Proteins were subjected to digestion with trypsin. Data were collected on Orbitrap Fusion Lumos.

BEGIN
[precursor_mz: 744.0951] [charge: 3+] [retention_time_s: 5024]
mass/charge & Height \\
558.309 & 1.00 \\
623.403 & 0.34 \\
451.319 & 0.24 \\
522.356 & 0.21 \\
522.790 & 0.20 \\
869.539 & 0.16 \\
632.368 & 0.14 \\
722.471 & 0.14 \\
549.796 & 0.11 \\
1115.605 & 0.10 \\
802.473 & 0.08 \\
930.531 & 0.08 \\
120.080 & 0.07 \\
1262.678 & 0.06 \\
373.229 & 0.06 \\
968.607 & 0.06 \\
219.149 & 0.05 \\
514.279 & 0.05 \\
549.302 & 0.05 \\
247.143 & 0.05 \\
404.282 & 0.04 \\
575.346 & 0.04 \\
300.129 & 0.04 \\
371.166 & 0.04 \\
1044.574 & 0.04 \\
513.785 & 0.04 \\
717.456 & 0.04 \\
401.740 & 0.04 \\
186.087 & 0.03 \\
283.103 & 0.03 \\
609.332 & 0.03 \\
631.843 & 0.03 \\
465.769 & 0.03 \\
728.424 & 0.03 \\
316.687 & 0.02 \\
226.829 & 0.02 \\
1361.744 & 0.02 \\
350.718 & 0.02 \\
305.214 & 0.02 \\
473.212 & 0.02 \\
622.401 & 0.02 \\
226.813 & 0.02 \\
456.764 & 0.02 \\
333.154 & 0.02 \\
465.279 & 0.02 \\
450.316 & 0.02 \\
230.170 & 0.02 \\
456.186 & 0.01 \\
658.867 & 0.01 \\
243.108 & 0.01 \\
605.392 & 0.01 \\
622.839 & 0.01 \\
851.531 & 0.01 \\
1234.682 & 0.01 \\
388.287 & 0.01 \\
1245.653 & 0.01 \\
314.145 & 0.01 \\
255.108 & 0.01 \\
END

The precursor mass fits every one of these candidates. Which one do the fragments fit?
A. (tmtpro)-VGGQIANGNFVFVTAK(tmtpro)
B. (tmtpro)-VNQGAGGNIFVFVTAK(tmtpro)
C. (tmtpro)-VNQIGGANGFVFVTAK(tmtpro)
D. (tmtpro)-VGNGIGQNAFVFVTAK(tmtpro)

Choose D, (tmtpro)-VGNGIGQNAFVFVTAK(tmtpro).

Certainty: 90%
Peaks accounted for:
623.403 y3
451.319 y1
522.356 y2
869.539 y5
632.368 b4
722.471 y4
1115.605 b9
802.473 b6
930.531 b7
120.080 immonium F
1262.678 b10
968.607 y6
219.149 int FV-CO
247.143 int FV
404.282 b1
575.346 b3
300.129 int GQN
371.166 int GQNA
1044.574 b8
186.087 int GQ
728.424 b5-NH3
1361.744 b11
305.214 tag ion
333.154 int NAF
243.108 int QN
605.392 y3-H2O
851.531 y5-H2O
1234.682 a10
1245.653 b10-NH3
314.145 int QNA